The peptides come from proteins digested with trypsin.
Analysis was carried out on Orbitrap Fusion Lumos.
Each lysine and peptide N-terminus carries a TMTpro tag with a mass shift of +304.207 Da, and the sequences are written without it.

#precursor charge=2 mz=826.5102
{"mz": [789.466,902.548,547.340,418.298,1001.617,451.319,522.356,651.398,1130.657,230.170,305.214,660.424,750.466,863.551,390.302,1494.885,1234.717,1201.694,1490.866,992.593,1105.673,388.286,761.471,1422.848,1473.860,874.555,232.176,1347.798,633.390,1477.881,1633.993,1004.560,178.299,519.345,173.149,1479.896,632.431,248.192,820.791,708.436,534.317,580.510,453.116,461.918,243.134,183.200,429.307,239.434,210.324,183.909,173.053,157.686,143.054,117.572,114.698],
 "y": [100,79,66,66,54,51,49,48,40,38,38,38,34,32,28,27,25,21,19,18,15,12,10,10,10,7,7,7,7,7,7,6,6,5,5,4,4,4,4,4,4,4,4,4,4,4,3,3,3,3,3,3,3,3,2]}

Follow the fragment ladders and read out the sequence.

The 2+ precursor at m/z 826.5102 corresponds to a neutral mass of 1651.006 Da.

The y series is read from the C-terminus and starts from water plus a proton (19.018):
y1 451.319: +432.301 = K(+304.21)
y2 522.356: +71.037 = A
y3 651.398: +129.042 = E
y4 750.466: +99.068 = V
y5 863.551: +113.085 = L/I
y6 992.593: +129.042 = E
y7 1105.673: +113.080 = L/I
y8 1234.717: +129.044 = E
From the last y ion to the intact peptide (MH+): 417.30 = L/I with the terminal +304.21

For the b series, read from the N-terminus and start from a proton (1.007):
b1 418.298: +417.291 = L/I with the terminal +304.21
b2 547.340: +129.042 = E
b3 660.424: +113.084 = L/I
b4 789.466: +129.042 = E
b5 902.548: +113.082 = L/I
b6 1001.617: +99.069 = V
b7 1130.657: +129.040 = E
b8 1201.694: +71.037 = A
Interval from the last b ion to the full peptide (MH+ less H2O): 432.31 = K(+304.21)

The matched peptide reads IELELVEAK and has a calculated mass of 1651.005 Da. The ladders do not distinguish L from I.

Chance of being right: 0.99
Marked peaks:
243.13	int. EL
305.21	tag ion
390.30	a1
418.30	b1
451.32	y1
519.35	a2
522.36	y2
547.34	b2
632.43	a3
633.39	y3-H2O
651.40	y3
660.42	b3
750.47	y4
761.47	a4
789.47	b4
863.55	y5
874.56	a5
902.55	b5
992.59	y6
1001.62	b6
1105.67	y7
1130.66	b7
1201.69	b8
1234.72	y8